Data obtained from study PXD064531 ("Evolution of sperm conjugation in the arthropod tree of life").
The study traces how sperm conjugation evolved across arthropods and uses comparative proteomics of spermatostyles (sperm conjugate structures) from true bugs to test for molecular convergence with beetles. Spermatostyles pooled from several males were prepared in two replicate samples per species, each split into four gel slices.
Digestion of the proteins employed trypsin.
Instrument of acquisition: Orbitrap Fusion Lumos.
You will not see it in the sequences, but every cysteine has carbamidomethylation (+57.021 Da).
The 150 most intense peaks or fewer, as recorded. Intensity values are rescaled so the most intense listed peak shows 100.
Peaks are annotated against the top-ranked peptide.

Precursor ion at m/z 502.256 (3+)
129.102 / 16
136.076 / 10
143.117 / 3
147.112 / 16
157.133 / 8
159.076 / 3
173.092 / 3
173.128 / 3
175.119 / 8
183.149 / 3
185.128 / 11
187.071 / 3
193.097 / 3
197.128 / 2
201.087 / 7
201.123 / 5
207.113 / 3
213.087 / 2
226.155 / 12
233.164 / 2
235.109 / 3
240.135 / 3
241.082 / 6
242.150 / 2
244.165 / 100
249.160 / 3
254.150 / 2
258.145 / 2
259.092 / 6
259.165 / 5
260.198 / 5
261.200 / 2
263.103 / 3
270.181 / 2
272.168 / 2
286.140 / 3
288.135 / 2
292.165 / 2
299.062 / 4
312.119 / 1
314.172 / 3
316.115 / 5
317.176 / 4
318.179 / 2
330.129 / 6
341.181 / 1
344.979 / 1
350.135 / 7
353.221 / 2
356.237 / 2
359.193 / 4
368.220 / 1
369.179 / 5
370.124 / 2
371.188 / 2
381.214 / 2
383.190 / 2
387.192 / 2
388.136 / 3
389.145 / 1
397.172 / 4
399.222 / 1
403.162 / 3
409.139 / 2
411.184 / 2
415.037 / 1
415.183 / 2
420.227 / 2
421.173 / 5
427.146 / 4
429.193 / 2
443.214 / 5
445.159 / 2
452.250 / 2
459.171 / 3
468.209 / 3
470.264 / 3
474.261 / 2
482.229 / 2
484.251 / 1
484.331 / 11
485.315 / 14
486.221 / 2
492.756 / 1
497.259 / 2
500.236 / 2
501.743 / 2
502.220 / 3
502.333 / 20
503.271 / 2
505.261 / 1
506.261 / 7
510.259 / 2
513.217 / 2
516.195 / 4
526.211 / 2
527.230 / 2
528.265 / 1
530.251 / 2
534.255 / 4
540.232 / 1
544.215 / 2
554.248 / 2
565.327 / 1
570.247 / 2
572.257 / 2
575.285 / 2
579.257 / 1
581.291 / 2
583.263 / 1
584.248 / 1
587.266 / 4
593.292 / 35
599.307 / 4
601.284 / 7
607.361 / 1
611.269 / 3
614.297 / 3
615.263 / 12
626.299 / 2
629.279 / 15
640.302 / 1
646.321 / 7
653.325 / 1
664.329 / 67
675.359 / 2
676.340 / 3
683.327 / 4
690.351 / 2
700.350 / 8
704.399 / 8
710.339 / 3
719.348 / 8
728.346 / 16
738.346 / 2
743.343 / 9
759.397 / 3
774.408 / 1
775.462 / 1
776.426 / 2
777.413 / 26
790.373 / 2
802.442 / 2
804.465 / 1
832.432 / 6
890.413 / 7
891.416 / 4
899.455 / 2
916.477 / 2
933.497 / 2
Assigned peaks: 147.11 = y1 +K, 244.17 = y2 +P, 359.19 = y3 +D, 506.26 = y4 +F, 593.29 = y5 +S, 664.33 = y6 +A, 777.41 = y7 +I, 933.50 = y9 +GV, 185.13 = b2 +IA, 314.17 = b3 +E, 443.21 = b4 +E, 572.26 = b5 +E, 629.28 = b6 +G, 728.35 = b7 +V, 129.10 = y1-H2O, 226.16 = y2-H2O, 341.18 = y3-H2O, 575.29 = y5-H2O, 646.32 = y6-H2O, 759.40 = y7-H2O, 916.48 = y9-NH3, 554.25 = b5-H2O, 611.27 = b6-H2O, 710.34 = b7-H2O, 157.13 = a2, 601.28 = a6, 700.35 = a7, 159.08 = AS internal, 173.09 = AE-CO internal, 187.07 = EG internal, 201.09 = AE internal, 207.11 = SF-CO internal, 213.09 = DP internal, 235.11 = SF internal, 241.08 = EE-H2O internal, 259.09 = EE internal, 263.10 = FD internal, 270.18 = GVI internal, 286.14 = EGV internal, 312.12 = AEE-H2O internal, 316.12 = EEG internal, 330.13 = AEE internal, 350.14 = SFD internal, 370.12 = EEE-H2O internal, 388.14 = EEE internal, 399.22 = EGVI internal, 415.18 = EEGV internal, 421.17 = ASFD internal, 445.16 = EEEG internal, 459.17 = AEEE internal
Peptide candidates:
1. IAEEEGVIASFDPK (0.99)
Modified residues: none
Explained intensity: 59%
Backbone bonds with an ion: 12 of 13
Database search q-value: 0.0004
Protein match: Glutamine synthetase (g.12758, A0A1B6FKB6)
Precursor neutral mass: 1503.746 Da
Stretches of unproven order: I1-A2